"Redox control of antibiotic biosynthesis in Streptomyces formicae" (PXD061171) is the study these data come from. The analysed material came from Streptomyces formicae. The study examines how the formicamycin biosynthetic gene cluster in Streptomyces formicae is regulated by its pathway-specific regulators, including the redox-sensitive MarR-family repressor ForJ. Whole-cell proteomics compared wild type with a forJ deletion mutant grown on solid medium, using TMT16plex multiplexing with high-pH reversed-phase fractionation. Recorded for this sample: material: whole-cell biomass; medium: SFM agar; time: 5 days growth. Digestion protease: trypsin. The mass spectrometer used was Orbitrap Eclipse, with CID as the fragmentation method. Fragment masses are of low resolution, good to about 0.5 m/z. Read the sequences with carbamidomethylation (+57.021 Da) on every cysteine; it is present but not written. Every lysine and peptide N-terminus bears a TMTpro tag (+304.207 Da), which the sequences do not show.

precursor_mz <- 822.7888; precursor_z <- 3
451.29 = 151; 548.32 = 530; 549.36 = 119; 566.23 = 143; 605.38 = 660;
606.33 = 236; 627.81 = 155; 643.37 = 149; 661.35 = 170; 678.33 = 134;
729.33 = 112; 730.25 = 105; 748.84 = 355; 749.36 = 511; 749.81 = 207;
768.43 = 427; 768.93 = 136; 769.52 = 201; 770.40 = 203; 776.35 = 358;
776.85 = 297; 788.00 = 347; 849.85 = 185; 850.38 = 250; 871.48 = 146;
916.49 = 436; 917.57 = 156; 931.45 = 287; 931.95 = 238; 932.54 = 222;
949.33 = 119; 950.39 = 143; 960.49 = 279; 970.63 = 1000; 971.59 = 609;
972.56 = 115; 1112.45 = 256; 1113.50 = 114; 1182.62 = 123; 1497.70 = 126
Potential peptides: {"QDLPLVPDPGGAAYYGPK": "high, 99%"}
Mods: only the fixed ones
Mass error: -0.2 ppm
Backbone bonds with an ion: 7 of 17
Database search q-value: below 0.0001
Assignments:
y1: 451.29
y3: 605.38
y4: 768.43
y12++: 749.36
b3: 661.35
b5: 871.48
b6: 970.63
b8: 1182.62
b14++: 850.38
b15++: 931.95
y2 or b2: 548.32
y16++ or b16++: 960.49
y3 13C: 606.33
b6 13C: 971.59